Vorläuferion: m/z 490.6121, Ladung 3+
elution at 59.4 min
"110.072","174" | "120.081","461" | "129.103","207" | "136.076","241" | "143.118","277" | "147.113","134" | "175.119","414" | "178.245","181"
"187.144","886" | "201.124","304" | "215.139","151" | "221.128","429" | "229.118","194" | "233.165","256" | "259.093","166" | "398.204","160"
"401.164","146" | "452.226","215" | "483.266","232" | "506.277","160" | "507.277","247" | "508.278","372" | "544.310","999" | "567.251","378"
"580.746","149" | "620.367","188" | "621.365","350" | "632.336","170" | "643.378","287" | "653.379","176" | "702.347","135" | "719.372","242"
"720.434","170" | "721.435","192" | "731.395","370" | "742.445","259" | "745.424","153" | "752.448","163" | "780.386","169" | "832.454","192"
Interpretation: TIGIDDIVVPGDKK (confidence 0.90)
Modifications: none | Molecular formula: C65H112N16O22 | Calculated mass: 1468.8137 Da | Precursor mass error: +0.5 ppm | Matched intensity: 30% | Cleavages seen: 5 of 13 | Neutral mass: 1468.814 Da
Peak labels:
147.113,y1
544.310,y5
643.378,y6
742.445,y7
215.139,b2
129.103,y1-H2O
187.144,a2
398.204,int PGDK
401.164,int GIDD

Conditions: The sample comes from Moorella thermoacetica ATCC 39073. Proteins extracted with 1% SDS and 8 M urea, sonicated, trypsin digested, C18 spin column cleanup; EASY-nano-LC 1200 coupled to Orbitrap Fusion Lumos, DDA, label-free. Sample conditions: strain: ATCC 39073. Digested with trypsin. Fragmentation was carried out by HCD, with Orbitrap Fusion Lumos as the instrument.